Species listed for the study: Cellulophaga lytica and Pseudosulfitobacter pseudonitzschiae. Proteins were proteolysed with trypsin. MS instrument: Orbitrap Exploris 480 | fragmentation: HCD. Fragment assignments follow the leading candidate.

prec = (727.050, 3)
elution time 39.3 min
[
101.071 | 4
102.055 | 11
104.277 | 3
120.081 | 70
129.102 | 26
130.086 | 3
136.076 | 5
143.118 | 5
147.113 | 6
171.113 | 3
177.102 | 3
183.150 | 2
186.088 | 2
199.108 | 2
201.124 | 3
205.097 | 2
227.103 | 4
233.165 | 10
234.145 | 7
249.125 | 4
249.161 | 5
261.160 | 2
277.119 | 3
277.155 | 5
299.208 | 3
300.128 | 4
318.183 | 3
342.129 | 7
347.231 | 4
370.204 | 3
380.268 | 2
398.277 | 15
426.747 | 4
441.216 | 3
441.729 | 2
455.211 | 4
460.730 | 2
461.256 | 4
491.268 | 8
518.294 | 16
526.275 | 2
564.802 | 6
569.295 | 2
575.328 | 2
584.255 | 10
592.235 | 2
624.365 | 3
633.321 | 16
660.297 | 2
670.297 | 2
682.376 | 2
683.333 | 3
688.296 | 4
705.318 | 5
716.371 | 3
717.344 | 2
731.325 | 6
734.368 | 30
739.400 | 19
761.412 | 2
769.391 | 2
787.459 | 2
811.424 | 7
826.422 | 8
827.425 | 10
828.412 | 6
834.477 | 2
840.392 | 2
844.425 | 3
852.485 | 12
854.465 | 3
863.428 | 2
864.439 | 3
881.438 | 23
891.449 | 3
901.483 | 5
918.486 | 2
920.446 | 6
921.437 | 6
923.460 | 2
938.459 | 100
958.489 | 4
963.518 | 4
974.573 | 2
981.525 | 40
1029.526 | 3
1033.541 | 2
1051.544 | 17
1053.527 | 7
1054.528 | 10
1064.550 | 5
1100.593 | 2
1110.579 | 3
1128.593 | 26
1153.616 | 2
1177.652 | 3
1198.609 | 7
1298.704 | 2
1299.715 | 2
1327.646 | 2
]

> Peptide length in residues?
It contains 20 residues.

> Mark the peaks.
147.113 y(1) +K | 234.145 y(2) +S | 347.231 y(3) +L | 518.294 y(5) +GN | 633.321 y(6) +D | 734.368 y(7) +T | 881.438 y(8) +F | 938.459 y(9) +G | 1051.544 y(10) +I | 526.275 y(10)²⁺ | 1198.609 y(11) +F | 1327.646 y(12) +E | 171.113 b(2) +GL | 299.208 b(3) +K | 398.277 b(4) +V | 739.400 b(7) +PED | 370.204 b(7)²⁺ | 852.485 b(8) +I | 426.747 b(8)²⁺ | 981.525 b(9) +E | 491.268 b(9)²⁺ | 1128.593 b(10) +F | 564.802 b(10)²⁺ | 1298.704 b(12) +IG | 129.102 y(1)-H2O | 130.086 y(1)-NH3 | 717.344 y(7)-NH3 | 863.428 y(8)-H2O | 920.446 y(9)-H2O | 921.437 y(9)-NH3 | 460.730 y(9)-H2O²⁺ | 1033.541 y(10)-H2O | 380.268 b(4)-H2O | 834.477 b(8)-H2O | 963.518 b(9)-H2O | 1110.579 b(10)-H2O | 143.118 a(2) | 1100.593 a(10) | 177.102 int(GF-CO) | 199.108 int(PE-CO) | 201.124 int(LS) | 205.097 int(GF) | 227.103 int(PE) | 233.165 int(FI-CO) | 249.125 int(FT) | 261.160 int(FI) | 277.119 int(EF) | 318.183 int(FIG) | 342.129 int(PED) | 455.211 int(PEDI) | 584.255 int(PEDIE) | 731.325 int(PEDIEF) | 102.055 immonium E | 120.081 immonium F | 864.439 y(8)-H2O iso1 | 1299.715 b(12) iso1

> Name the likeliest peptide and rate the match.
GLKVPEDIEFIGFTDGNLSK
Est. probability: 0.99